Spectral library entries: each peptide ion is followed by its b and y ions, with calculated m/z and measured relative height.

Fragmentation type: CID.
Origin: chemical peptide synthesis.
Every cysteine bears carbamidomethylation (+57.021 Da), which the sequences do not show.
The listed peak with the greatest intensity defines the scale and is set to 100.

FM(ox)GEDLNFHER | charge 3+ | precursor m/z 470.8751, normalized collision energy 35
175.119 | 2% [y1]
221.114 | 2% [y3++]
295.111 | 15% [b2]
304.162 | 5% [y2]
351.670 | 6% [y5++]
352.133 | 6% [b3]
408.212 | 23% [y6++]
441.220 | 10% [y3]
465.725 | 1% [y7++]
481.175 | 1% [b4]
530.246 | 3% [y8++]
554.232 | 1% [b9++]
558.757 | 100% [y9++]
588.289 | 8% [y4]
596.202 | 12% [b5]
618.753 | 2% [b10++]
632.275 | 25% [y10++]
702.332 | 7% [y5]
709.286 | 1% [b6]
815.416 | 1% [y6]
823.329 | 2% [b7]
930.443 | 2% [y7]
970.398 | 1% [b8]
1059.485 | 1% [y8]
1116.507 | 1% [y9]

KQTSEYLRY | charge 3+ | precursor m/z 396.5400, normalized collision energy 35
129.084 | 4% [b2++]
169.595 | 1% [y2++]
182.081 | 22% [y1]
223.124 | 2% [b4++]
226.137 | 13% [y3++]
257.161 | 3% [b2]
287.645 | 37% [b5++]
307.668 | 80% [y4++]
338.182 | 34% [y2]
358.208 | 15% [b3]
369.177 | 39% [b6++]
372.190 | 6% [y5++]
415.706 | 3% [y6++]
425.719 | 14% [b7++]
445.241 | 14% [b4]
451.266 | 100% [y3]
466.230 | 3% [y7++]
503.769 | 17% [b8++]
530.259 | 1% [y8++]
574.283 | 69% [b5]
614.330 | 71% [y4]
737.346 | 8% [b6]
743.372 | 3% [y5]
830.404 | 1% [y6]

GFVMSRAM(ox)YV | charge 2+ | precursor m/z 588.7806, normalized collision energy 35
205.097 | 6% [b2]
281.150 | 31% [y2]
304.166 | 13% [b3]
328.165 | 1% [y5++]
339.673 | 1% [b6++]
375.192 | 1% [b7++]
428.185 | 8% [y3]
435.206 | 5% [b4]
437.202 | 2% [y7++]
448.710 | 6% [b8++]
486.736 | 22% [y8++]
499.222 | 6% [y4]
530.241 | 100% [b9++]
560.270 | 3% [y9++]
655.323 | 5% [y5]
678.339 | 10% [b6]
742.355 | 20% [y6]
749.376 | 10% [b7]
873.396 | 29% [y7]
896.412 | 54% [b8]
972.464 | 7% [y8]
1059.475 | 5% [b9]

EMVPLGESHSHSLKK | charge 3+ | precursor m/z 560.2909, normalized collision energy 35
261.090 | 1% [b2]
275.208 | 1% [y2]
306.695 | 1% [y5++]
350.211 | 1% [y6++]
360.159 | 1% [b3]
388.292 | 1% [y3]
418.741 | 1% [y7++]
457.212 | 1% [b4]
462.257 | 3% [y8++]
475.324 | 1% [y4]
526.778 | 1% [y9++]
534.245 | 1% [b10++]
555.289 | 4% [y10++]
570.296 | 1% [b5]
602.774 | 1% [b11++]
611.831 | 4% [y11++]
612.383 | 4% [y5]
627.317 | 1% [b6]
646.290 | 1% [b12++]
660.357 | 100% [y12++]
699.415 | 1% [y6]
702.832 | 1% [b13++]
709.891 | 7% [y13++]
756.360 | 1% [b7]
766.880 | 2% [b14++]
836.474 | 1% [y7]
843.392 | 1% [b8]
923.506 | 1% [y8]
980.451 | 1% [b9]
1291.574 | 1% [b12]
1404.658 | 1% [b13]

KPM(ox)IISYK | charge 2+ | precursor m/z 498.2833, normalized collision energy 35
147.113 | 9% [y1]
226.155 | 10% [b2]
310.176 | 13% [y2]
312.192 | 1% [y5++]
373.190 | 2% [b3]
385.709 | 2% [y6++]
397.208 | 21% [y3]
425.231 | 5% [b7++]
434.236 | 74% [y7++]
486.274 | 5% [b4]
510.292 | 9% [y4]
599.359 | 14% [b5]
623.376 | 12% [y5]
686.391 | 20% [b6]
770.412 | 17% [y6]
849.454 | 68% [b7]
867.464 | 100% [y7]

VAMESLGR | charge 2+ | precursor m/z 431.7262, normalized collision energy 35
171.113 | 24% [b2]
175.119 | 4% [y1]
232.140 | 10% [y2]
281.153 | 1% [y5++]
302.153 | 7% [b3]
345.224 | 6% [y3]
346.673 | 71% [y6++]
382.192 | 4% [y7++]
518.228 | 2% [b5]
561.299 | 33% [y5]
631.312 | 5% [b6]
688.333 | 2% [b7]
692.340 | 100% [y6]
763.377 | 14% [y7]